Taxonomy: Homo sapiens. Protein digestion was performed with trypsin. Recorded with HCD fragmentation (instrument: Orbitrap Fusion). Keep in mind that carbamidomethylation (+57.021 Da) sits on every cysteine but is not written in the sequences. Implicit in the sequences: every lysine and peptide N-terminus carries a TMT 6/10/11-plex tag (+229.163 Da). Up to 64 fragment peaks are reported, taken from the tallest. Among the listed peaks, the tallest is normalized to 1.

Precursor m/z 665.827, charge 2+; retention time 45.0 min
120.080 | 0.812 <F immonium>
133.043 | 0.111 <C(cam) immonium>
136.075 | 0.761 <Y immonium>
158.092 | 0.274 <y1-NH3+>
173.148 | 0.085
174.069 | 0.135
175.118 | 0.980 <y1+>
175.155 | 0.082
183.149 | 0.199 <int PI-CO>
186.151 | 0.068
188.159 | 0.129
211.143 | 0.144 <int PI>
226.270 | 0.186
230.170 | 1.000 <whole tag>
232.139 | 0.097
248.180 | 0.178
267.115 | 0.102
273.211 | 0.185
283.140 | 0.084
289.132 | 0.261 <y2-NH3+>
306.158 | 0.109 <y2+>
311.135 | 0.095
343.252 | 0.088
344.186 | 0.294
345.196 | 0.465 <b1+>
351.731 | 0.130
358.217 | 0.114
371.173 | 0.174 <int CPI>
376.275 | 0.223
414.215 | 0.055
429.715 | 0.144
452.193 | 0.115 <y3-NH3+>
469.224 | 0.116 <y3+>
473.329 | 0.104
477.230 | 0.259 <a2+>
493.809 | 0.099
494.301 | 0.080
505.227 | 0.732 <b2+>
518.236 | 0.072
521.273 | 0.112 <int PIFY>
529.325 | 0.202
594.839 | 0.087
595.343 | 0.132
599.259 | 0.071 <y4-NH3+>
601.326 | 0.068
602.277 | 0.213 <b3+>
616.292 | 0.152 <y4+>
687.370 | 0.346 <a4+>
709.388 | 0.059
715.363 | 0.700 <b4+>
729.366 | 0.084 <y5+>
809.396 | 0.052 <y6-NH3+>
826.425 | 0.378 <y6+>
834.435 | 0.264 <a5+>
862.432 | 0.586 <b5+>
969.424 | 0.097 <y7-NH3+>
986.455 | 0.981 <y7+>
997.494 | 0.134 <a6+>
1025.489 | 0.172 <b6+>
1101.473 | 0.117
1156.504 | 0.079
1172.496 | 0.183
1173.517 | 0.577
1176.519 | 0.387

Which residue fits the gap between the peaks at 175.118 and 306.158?
Taking the difference yields 131.040, in agreement with methionine (M), residue mass 131.040.

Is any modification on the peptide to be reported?
No modifications to list.

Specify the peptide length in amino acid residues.
8 residues in total.

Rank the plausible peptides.
DCPIFYMR
Posterior probability: 99%